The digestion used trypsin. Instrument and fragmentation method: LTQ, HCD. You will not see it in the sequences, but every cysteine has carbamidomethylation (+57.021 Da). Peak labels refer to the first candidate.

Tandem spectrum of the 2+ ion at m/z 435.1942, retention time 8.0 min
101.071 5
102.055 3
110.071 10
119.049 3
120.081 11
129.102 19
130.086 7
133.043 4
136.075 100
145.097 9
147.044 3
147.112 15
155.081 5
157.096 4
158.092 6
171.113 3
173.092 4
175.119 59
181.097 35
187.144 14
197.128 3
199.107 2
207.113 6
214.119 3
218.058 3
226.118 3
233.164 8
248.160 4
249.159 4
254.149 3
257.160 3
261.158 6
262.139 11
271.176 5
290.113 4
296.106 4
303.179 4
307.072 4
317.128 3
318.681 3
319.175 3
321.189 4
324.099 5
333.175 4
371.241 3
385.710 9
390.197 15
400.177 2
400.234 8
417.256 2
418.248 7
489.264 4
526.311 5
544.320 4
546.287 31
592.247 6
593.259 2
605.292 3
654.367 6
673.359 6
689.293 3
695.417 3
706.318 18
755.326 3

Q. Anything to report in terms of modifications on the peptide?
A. No, nothing to report.

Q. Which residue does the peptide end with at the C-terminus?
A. K (lysine).

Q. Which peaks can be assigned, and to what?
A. 147.112 y1+, 262.139 y2+, 333.175 y3+, 390.197 y4+, 489.264 y5+, 546.287 y6+, 706.318 y7+, 324.099 b2+, 129.102 y1-H2O+, 130.086 y1-NH3+, 689.293 y7-NH3+, 296.106 a2+, 214.119 int(GVG), 317.128 int(CGV), 133.043 immonium C(cam), 136.075 immonium Y

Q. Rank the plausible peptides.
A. YCGVGADK
Est. probability: 0.99

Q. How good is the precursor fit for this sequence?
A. Calculated m/z: 435.1947; error: -1.2 ppm.

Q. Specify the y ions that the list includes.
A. y1, y2, y3, y4, y5, y6 and y7.

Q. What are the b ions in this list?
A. b2.